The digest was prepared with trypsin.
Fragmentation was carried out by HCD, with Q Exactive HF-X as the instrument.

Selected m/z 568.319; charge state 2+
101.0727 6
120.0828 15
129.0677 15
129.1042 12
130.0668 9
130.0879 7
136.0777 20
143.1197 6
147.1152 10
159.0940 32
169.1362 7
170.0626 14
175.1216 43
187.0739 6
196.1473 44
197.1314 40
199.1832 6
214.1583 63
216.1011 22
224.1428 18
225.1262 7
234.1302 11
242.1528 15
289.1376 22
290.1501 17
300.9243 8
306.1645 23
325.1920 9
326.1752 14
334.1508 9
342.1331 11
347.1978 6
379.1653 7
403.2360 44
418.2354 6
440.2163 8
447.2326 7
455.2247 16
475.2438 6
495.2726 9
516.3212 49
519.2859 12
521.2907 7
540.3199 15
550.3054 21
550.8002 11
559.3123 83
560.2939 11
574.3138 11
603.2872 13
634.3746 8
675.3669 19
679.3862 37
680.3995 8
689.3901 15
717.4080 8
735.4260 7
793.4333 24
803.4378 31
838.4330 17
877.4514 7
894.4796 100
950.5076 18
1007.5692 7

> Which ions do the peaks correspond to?
101.0727 is a(1), 136.0777 is immonium Y, 175.1216 is y(1), 214.1583 is a(2), 216.1011 is internal-TN, 224.1428 is b(2)-H2O, 225.1262 is b(2)-NH3, 242.1528 is b(2), 290.1501 is y(2), 325.1920 is b(3)-H2O, 326.1752 is b(3)-NH3, 379.1653 is internal-TNY, 403.2360 is y(3), 440.2163 is b(4)-NH3, 516.3212 is y(4), 559.3123 is precursor-H2O²⁺, 603.2872 is b(5)-NH3, 679.3862 is y(5), 793.4333 is y(6), 877.4514 is y(7)-NH3, 894.4796 is y(7), 1007.5692 is y(8)

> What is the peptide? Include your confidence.
QITNYLLDR - firm, 99%
Looks chimeric with: WFNGLTAAEK, 2+, precursor 568.80. Ions: 147.1152 is y(1), 347.1978 is y(3), 418.2354 is y(4), 519.2859 is y(5), 689.3901 is y(7), 803.4378 is y(8), 950.5076 is y(9)